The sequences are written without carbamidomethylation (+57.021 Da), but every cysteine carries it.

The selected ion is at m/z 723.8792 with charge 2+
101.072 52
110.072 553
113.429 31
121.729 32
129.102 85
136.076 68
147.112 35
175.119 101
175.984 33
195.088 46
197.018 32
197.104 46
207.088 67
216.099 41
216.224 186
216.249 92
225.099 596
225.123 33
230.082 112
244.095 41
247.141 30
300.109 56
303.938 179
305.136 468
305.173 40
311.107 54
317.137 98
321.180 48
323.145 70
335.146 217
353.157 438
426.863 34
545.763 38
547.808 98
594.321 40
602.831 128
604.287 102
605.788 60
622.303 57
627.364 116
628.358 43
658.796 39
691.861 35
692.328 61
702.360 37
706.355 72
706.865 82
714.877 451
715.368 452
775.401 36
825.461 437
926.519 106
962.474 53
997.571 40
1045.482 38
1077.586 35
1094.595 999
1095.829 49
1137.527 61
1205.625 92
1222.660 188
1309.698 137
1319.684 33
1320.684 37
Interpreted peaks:
101.072  Q immonium
110.072  H immonium
175.119  y1+
197.104  a2+
207.088  b2-H2O+
216.099  int. SQ
225.099  b2+
335.146  b3-H2O+
353.157  b3+
547.808  y10++
602.831  y11-H2O++
604.287  b6-H2O+
622.303  b6+
627.364  y5+
714.877  parent-H2O++
715.368  parent-NH3++
825.461  y7+
926.519  y8+
1077.586  y10-NH3+
1094.595  y10+
1205.625  y11-NH3+
1222.660  y11+
1309.698  y12+
Leading candidate: HSQPATPTPLQNR (99%)
Mods: none
Molecular formula: C61H99N21O20
Precursor mass error: +4.4 ppm
Share of listed intensity explained: 67%
Bonds covered: 7 of 12
Organism: Mus musculus
Observed mass: 1445.744 Da

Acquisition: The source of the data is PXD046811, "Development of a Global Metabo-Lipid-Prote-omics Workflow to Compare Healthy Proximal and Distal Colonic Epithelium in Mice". Biological source: Mus musculus. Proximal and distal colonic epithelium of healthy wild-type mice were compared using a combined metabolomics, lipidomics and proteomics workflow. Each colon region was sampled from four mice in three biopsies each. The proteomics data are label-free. Experimental condition: genotype: wild type; health: healthy. Protein digestion was performed with trypsin. Instrument: Q Exactive HF-X, HCD.